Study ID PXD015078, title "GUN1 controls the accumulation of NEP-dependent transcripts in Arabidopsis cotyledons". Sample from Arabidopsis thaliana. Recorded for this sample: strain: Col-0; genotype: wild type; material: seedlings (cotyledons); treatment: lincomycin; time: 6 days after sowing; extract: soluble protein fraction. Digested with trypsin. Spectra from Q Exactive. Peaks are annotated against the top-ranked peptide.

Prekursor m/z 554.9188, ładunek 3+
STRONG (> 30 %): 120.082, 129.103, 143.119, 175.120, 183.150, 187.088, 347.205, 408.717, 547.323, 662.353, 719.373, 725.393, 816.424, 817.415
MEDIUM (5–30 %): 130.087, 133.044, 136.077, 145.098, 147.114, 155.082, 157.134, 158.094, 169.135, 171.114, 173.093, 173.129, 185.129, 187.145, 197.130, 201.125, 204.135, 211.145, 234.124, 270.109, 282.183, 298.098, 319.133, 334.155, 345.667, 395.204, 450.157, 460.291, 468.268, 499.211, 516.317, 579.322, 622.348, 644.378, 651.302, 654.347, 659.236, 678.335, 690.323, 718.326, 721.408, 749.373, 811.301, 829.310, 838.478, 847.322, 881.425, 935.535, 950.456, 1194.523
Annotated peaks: 175.120 y1; 347.205 y3; 460.291 y4; 547.323 y5; 662.353 y6; 719.373 y7; 816.424 y8; 408.717 y8²⁺; 651.302 y12²⁺; 499.211 b3; 659.236 b4; 847.322 b6; 158.094 y1-NH3; 829.310 b6-H2O; 187.088 a1; 334.155 a2; 145.098 int. TA-CO; 155.082 int. PG; 173.093 int. TA; 173.129 int. SL-CO; 201.125 int. SL; 270.109 int. PGD; 298.098 int. HC(cam); 120.082 immonium F; 133.044 immonium C(cam)
Possible sequences:
#1 (fo)-WFHC(cam)STPGDSLTAR, probable, 85%
Modifications: formylation on the N-terminus and carbamidomethylation on C4
Formula: C72H103N21O23S
Precursor error: +5.4 ppm
Explained intensity: 52%
Residues the ladder does not order: W1-F2, S5-T6, T12-A13